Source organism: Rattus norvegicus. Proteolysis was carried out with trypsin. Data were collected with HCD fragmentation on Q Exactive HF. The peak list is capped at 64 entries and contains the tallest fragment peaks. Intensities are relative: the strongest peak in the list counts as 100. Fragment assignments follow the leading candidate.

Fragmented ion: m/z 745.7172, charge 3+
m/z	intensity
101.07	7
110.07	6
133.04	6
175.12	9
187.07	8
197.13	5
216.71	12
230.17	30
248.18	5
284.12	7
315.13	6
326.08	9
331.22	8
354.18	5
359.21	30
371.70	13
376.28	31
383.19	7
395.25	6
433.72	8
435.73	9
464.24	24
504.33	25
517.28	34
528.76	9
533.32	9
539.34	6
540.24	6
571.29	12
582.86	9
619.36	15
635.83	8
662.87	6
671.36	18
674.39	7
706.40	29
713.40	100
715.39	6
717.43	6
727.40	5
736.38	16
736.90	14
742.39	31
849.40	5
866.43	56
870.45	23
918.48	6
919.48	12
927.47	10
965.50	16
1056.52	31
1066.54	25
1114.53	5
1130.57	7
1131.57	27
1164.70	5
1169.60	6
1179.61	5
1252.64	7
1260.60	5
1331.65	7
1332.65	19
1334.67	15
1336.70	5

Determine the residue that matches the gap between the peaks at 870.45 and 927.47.
For a gap of 57.02, the match is glycine (G), with residue mass 57.02.

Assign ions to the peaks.
y1 +K(+229.16) (376.28) | y2 +Q (504.33) | y3 +D (619.36) | y4 +S (706.40) | y5 +C(+57.02) (866.43) | y5 2+ (433.72) | y6 +V (965.50) | y7 +T (1066.54) | b3 +(+229.16)-ASE (517.28) | b5 +PG (671.36) | b6 +A (742.39) | b7 +Q (870.45) | b8 +G (927.47) | b9 +E (1056.52) | b10 +I (1169.60) | y5-NH3 (849.40) | b11-H2O (1252.64) | internal-GE (187.07) | internal-EPG (284.12) | internal-QGE (315.13) | internal-PGAQ (354.18) | internal-PGAQGE (540.24) | imm(Q) (101.07) | imm(C(cam)) (133.04) | tag ion (230.17)

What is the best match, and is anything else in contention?
* (+229.16)-ASEPGAQGEITVC(+57.02)SDQK(+229.16) [secure]

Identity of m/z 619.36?
Peak at m/z 619.36, assigned y3: the last 3 residues (DQK), charge 1+.

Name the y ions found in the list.
y1, y2, y3, y4, y5, y6 and y7.

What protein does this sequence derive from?
ATP-dependent RNA helicase (Ddx24, A0A8I6AFW4), residues 151 to 167.

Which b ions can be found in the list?
b3, b5, b6, b7, b8, b9 and b10.